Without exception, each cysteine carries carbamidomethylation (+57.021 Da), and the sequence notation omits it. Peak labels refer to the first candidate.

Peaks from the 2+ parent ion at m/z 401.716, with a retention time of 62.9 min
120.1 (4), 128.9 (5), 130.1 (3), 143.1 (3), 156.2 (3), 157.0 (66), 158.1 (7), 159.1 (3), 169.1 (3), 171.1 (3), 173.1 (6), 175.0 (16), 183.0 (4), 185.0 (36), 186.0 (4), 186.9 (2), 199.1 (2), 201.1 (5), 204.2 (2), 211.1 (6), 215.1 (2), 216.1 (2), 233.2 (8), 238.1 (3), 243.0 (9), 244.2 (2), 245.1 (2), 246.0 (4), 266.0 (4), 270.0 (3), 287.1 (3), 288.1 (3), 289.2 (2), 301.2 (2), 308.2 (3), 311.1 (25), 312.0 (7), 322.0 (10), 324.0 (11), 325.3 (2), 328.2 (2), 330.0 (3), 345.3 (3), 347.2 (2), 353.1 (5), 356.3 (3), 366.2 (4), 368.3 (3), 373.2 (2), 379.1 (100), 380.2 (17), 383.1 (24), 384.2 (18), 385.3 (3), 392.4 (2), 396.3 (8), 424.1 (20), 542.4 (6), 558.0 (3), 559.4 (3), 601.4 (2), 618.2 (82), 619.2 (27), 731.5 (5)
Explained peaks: 175.0 is y1 +R, 322.0 is y2 +F, 379.1 is y3 +G, 618.2 is y6 +N[Ammonia-loss]AA, 185.0 is b2 +AL, 353.1 is b4 +N[Ammonia-loss]A, 424.1 is b5 +A, 157.0 is a2, 120.1 is imm F, 380.2 is y3 M+1, 619.2 is y6 M+1
Leading candidate: ALN[Ammonia-loss]AAGFR (65%) / another sequence or form (35%)

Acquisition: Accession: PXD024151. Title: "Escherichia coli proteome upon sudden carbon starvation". Origin (species): Escherichia coli. The sample: material: cells. The protease here was trypsin. Peptides were fragmented with CID and the spectra were recorded on LTQ Orbitrap Elite. MS2 resolution: low (0.5 m/z tolerance).